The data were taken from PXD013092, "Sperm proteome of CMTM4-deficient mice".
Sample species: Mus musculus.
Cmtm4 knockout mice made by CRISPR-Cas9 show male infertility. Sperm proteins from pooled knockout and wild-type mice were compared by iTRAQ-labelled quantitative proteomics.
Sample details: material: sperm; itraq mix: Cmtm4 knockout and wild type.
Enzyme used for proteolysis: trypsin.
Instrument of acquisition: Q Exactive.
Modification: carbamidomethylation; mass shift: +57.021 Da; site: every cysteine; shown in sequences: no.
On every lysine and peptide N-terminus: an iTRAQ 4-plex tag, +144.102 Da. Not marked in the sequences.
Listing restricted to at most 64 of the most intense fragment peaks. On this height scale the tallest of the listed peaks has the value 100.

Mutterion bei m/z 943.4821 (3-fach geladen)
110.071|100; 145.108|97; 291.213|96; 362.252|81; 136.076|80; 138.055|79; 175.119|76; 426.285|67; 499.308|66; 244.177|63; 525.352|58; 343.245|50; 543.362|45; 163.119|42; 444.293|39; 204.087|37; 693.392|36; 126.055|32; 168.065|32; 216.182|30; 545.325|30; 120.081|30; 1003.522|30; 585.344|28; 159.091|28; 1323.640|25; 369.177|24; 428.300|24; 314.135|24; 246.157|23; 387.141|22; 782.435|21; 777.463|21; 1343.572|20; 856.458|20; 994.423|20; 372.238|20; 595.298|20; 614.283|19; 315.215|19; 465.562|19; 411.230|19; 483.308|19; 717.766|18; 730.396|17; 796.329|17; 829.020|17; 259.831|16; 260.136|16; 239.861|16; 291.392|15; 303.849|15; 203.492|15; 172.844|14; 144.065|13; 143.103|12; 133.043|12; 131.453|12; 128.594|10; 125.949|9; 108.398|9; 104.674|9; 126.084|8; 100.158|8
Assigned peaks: 110.071 -> immonium H; 120.081 -> immonium F; 136.076 -> immonium Y; 145.108 -> cleaved tag; 216.182 -> a1; 244.177 -> b1; 291.213 -> y1; 343.245 -> b2; 362.252 -> y2; 426.285 -> b3-H2O; 444.293 -> b3; 499.308 -> y3; 525.352 -> b4-H2O; 543.362 -> b4; 693.392 -> y5; 777.463 -> b6; 856.458 -> y6; 1003.522 -> y7
Proposed peptide: VVTVFSVADGYSENNVFYGHHAK
Confidence: 99%
PTMs: only the fixed ones; Error: +2.5 ppm; Cleavages seen: 11 of 22; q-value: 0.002; From protein: WD repeat-containing protein 1 (Wdr1, O88342); Protein positions: 512-534